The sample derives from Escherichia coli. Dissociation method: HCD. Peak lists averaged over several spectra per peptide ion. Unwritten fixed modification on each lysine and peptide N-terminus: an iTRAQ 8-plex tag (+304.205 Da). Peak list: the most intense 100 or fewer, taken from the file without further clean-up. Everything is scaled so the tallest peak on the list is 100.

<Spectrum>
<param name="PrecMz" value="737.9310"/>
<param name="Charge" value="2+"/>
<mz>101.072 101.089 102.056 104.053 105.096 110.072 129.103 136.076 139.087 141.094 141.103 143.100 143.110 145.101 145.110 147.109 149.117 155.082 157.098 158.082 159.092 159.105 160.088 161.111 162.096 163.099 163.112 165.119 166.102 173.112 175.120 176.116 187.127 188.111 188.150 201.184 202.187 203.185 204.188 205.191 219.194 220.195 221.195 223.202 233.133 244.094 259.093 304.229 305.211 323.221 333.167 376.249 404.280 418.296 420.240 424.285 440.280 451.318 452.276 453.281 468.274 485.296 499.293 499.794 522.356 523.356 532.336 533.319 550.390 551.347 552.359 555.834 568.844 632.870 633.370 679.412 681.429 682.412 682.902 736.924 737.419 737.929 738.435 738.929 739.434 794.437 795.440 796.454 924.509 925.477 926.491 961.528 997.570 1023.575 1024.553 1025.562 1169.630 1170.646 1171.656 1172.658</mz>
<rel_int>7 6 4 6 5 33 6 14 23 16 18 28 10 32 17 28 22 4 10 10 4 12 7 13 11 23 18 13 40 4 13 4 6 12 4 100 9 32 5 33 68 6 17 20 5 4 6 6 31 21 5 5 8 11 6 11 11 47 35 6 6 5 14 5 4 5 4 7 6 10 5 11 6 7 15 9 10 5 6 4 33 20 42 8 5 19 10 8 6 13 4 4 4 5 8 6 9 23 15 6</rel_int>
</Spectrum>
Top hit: FVQDMVK
Confidence: 0.99
Also possible: none
Formula: C53[13C]14H111N15[15N]2O17S; Monoisotopic mass: 1473.8475 Da; Cleavages seen: 6 of 6; Source protein: Chromosomal replication initiator protein DnaA (dnaA, P03004)
Annotation: Imm-Q 101.072, Imm-M 104.053, intact tag 305.211, a1 424.285, y1 451.318, b1 452.276, b1 isotope 453.281, a2 523.356, y2 550.390, b2 551.347, b2 isotope 552.359, b3 679.412, y3 681.429, parent++ 737.929, b4 794.437, b4 isotope 795.440, y4 796.454, y5 924.509, b5 925.477, b5 isotope 926.491, y6 1023.575, b6 1024.553, b6 isotope 1025.562